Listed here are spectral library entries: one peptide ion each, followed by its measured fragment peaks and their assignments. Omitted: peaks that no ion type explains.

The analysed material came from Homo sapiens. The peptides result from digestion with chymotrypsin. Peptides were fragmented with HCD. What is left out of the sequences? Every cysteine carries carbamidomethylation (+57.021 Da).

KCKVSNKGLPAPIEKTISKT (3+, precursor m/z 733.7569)
169.098 139 PA internal
216.135 160 SK internal
248.162 151 y2
271.124 108 b2-H2O
272.108 123 b2-NH3
289.134 260 b2
335.194 144 y3
388.204 105 CKV internal
423.239 125 b7++
451.750 111 b8++
468.285 76 PIEK internal
499.780 156 b9-NH3++
508.293 916 b9++
508.802 595 y9++
516.299 73 b4
549.327 76 y5
556.819 140 b10++
592.338 605 b11++
592.847 704 y11++
636.375 87 PAPIEK internal
677.423 148 y6
682.418 113 PIEKTI internal
691.062 176 y19+++
717.376 98 b6
727.757 245 parent-H2O+++
728.089 440 parent-NH3+++
806.467 139 y7
842.491 108 y16++
845.472 127 b7
892.025 125 y17++
902.494 77 b8
919.548 116 y8
933.043 146 b17++
956.073 336 y18++
976.559 201 b18++
987.582 76 a9
1015.577 888 b9
1016.597 999 y9
1036.089 222 y19++
1087.641 139 y10
1183.669 174 b11
1184.693 941 y11
Estimated confidence: high

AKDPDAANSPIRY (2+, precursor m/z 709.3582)
136.076 23 imm. Y
183.113 23 b2-NH3
185.092 21 SP internal
200.140 225 b2
213.087 31 DP internal
244.130 32 KD internal
284.125 20 PDA internal
297.157 64 b3-H2O
315.167 364 b3
328.115 44 DPD internal
338.183 26 y2
399.152 34 DPDA internal
475.220 25 b10-H2O++
527.248 34 b5
548.321 84 y4
552.279 135 y10++
598.285 25 b6
609.793 42 y11++
618.822 26 b12++
635.353 81 y5
664.833 73 y12-H2O++
669.323 20 b7
673.840 81 y12++
700.358 35 parent-H2O++
700.850 34 parent-NH3++
749.396 135 y6
820.433 162 y7
891.470 251 y8
1006.498 95 y9
1086.527 23 y10-NH3
1103.551 999 y10
1218.578 412 y11
Estimated confidence: high

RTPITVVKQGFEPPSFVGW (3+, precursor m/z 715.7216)
159.092 202 imm. W
205.098 618 y1
244.109 148 y2-H2O
258.157 84 b2
262.119 999 y2
264.135 97 PPS-H2O internal
282.146 84 PPS internal
361.188 111 y3
429.215 103 PPSF internal
468.295 183 b4
528.283 168 PPSFV internal
569.342 114 b5
585.305 61 PPSFVG internal
640.416 67 a6
668.411 342 b6
669.882 65 b12-H2O++
678.887 319 b12++
727.414 123 b13++
739.485 123 a7
767.479 679 b7
789.395 606 y7
810.451 333 b15-H2O++
819.456 284 b15++
883.985 163 b16-H2O++
892.991 874 b16++
895.575 86 b8
933.519 88 b17-H2O++
942.525 721 b17++
962.030 54 b18-H2O++
971.036 444 b18++
1356.766 263 b12
Estimated confidence: high

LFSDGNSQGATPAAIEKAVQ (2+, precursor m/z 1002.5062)
216.098 68 SQ internal
233.165 183 a2
240.135 109 PAA internal
246.145 98 y2
261.160 135 b2
329.183 93 EKA internal
374.132 70 SDGN internal
428.252 71 y4-NH3
445.278 205 y4
463.220 68 b4
482.263 92 PAAIE internal
574.321 310 y5
610.358 137 PAAIEK internal
634.285 86 b6
687.406 193 y6
721.318 79 b7
758.443 167 y7
832.353 72 b8-NH3
849.376 94 b8
879.939 89 b18++
926.533 999 y9
960.410 76 b10-NH3
977.436 78 b10
1009.570 210 y10-H2O
1027.582 342 y10
1060.473 159 b11-H2O
1061.462 125 b11-NH3
1078.483 149 b11
1098.619 101 y11
1137.627 93 y12-H2O
1155.637 544 y12
1266.675 117 y13-NH3
1283.699 107 y13
1317.612 68 b14
1370.729 265 y14
1541.797 119 y16
1743.856 70 y18
Estimated confidence: high

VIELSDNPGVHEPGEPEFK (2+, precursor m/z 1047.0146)
185.165 184 a2
201.124 85 LS internal
213.160 226 b2
243.135 226 IE internal
294.182 243 y2
342.203 442 b3
455.288 107 b4
520.279 669 y4
657.348 76 b6
661.825 116 y12++
718.846 190 y13++
771.391 110 b7
786.366 105 y7-NH3
803.395 999 y7
819.876 90 y15++
876.418 212 y16++
914.427 89 y8-H2O
915.409 80 y8-NH3
932.437 270 y8
940.939 213 y17++
1038.011 183 parent-H2O++
1069.498 378 y9
1161.593 191 b11
1168.565 76 y10
1225.589 114 y11
1290.628 703 b12
1304.629 82 y12-H2O
1322.641 739 y12
1436.685 176 y13
1551.710 118 y14
1573.753 388 b15
1638.743 206 y15
1799.849 96 b17
Estimated confidence: high